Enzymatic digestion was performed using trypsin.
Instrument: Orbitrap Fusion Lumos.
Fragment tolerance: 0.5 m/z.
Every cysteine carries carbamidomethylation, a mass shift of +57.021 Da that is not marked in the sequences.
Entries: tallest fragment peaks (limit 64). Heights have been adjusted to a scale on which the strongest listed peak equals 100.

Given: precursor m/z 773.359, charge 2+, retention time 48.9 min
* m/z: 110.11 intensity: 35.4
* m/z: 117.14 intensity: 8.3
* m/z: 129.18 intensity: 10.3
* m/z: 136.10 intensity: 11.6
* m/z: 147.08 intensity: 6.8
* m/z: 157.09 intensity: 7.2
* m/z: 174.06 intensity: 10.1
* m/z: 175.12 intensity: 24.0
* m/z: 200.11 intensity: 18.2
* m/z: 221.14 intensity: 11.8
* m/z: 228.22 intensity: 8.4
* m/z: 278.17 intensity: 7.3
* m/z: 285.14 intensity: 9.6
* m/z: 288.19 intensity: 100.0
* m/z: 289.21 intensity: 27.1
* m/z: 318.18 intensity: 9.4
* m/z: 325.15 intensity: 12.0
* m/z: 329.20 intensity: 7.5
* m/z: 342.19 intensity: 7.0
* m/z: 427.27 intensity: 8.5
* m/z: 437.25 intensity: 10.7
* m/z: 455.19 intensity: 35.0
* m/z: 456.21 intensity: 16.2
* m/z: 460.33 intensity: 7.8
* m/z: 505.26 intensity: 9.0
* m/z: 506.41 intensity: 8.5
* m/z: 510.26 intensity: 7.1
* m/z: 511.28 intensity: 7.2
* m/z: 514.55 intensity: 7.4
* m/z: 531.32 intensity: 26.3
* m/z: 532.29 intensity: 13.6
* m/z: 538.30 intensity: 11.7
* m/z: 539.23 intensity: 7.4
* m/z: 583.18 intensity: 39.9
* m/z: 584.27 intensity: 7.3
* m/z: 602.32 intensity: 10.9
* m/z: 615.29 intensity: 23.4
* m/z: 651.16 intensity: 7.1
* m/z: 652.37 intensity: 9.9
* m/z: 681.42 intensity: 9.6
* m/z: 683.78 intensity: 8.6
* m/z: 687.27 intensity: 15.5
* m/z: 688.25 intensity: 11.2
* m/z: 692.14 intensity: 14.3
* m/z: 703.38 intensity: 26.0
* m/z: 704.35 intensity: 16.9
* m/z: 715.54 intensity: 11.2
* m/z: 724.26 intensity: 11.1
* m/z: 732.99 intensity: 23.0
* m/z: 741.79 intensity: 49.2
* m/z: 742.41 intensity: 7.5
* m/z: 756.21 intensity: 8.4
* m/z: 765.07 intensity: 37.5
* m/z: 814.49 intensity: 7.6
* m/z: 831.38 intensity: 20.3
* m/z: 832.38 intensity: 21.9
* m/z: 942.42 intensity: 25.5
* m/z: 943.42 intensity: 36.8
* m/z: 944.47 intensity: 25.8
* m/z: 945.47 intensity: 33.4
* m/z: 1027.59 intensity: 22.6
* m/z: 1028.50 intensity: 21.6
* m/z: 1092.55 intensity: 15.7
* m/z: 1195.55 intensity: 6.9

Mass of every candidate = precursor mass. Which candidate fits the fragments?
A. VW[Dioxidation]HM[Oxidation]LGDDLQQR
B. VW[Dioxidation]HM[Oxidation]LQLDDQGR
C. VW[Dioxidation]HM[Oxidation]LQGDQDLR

Chosen: C (VW[Dioxidation]HM[Oxidation]LQGDQDLR). Tally of matched b and y ions: 8 for A, 9 for B and 11 for C.

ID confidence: probable, 90%
Ions assigned: imm. H at 110.11; y1-H2O at 157.09; y1 at 175.12; y2 at 288.19; b2 at 318.18; a3 at 427.27; b3-H2O at 437.25; b3 at 455.19; y4 at 531.32; b4 at 602.32; a5 at 687.27; y6 at 703.38; y7-NH3 at 814.49; y7 at 831.38; y8 at 944.47